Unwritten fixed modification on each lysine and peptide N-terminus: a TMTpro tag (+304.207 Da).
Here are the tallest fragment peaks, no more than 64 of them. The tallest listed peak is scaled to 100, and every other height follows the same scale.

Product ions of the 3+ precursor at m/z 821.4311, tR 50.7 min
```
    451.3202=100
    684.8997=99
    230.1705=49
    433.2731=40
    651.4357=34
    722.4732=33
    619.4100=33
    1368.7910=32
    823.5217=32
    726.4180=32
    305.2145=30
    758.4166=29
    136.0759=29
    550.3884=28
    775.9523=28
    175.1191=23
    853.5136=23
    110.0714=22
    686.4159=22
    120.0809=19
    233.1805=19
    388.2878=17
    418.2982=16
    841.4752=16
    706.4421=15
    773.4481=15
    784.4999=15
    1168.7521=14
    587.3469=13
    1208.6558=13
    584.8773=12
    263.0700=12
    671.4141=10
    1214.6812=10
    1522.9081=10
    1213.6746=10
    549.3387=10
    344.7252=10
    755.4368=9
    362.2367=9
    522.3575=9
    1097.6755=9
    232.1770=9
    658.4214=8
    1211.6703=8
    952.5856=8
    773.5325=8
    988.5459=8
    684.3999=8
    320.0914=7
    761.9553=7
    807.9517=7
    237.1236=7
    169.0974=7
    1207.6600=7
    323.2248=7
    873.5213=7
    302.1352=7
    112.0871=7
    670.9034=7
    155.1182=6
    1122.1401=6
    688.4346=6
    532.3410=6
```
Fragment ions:
- y1, 451.3202
- y2, 522.3575
- y3, 619.4100
- y4, 706.4421
- y8, 1214.6812
- b1, 362.2367
- b2, 433.2731
- b4, 587.3469
- b5, 686.4159
- b6, 773.4481
- y4-H2O, 688.4346
- b6-H2O, 755.4368
- a5, 658.4214
- int. SVD, 302.1352
- Imm-Y, 136.0759
- whole tag, 305.2145
Peptide call: GAPGVSVDM[Oxidation]NITYMSPAK
Probability correct: 75%
Other candidates: GAPGVSVDMNITYM[Oxidation]SPAK, 20%
The peaks do not settle the modification site.
Source protein: Acyl-coenzyme A thioesterase 13 (ACOT13, Q9NPJ3)

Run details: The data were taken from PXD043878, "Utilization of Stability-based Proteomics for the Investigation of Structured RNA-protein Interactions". The material is from Homo sapiens. Recorded for this sample: strain: LNCaP; material: nuclear lysate. The digesting enzyme was trypsin. The instrument was Orbitrap Exploris 480, and the fragmentation method was HCD.